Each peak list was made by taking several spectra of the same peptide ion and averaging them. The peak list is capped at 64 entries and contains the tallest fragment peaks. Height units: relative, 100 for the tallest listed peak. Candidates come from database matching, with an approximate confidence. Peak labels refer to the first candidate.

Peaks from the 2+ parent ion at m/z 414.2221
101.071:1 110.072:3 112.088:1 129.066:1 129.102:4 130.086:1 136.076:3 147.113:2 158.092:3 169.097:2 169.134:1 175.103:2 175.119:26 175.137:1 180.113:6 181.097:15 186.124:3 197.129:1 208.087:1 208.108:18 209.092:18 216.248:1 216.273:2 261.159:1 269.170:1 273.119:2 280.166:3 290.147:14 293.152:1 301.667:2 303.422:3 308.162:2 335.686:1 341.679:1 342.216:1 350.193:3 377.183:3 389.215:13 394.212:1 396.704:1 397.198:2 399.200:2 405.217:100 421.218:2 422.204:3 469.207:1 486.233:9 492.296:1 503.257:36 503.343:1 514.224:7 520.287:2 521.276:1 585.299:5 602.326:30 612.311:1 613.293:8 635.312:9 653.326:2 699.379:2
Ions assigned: 101.071 = a1; 112.088 = Imm-R-NH3; 158.092 = y1-NH3; 169.134 = int PV-CO; 175.119 = y1; 197.129 = int PV; 208.108 = b2-H2O; 209.092 = b2-NH3; 273.119 = y2-NH3; 290.147 = y2; 293.152 = y5-NH3²⁺; 301.667 = y5²⁺; 308.162 = b3-NH3; 341.679 = y6-NH3²⁺; 350.193 = y6²⁺; 389.215 = y3; 405.217 = precursor-H2O²⁺; 421.218 = b4-H2O; 422.204 = b4-NH3; 486.233 = y4-NH3; 503.257 = y4; 520.287 = b5-H2O; 521.276 = b5-NH3; 585.299 = y5-NH3; 602.326 = y5; 635.312 = b6-H2O; 653.326 = b6; 699.379 = y6
Likeliest peptide: QPVNVDR
Confidence: 0.99
PTMs: none
Bond coverage: 6 of 6
Order not fixed by the main ion series: none

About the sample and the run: Sample origin: Escherichia coli. The technique used to fragment the peptides was HCD.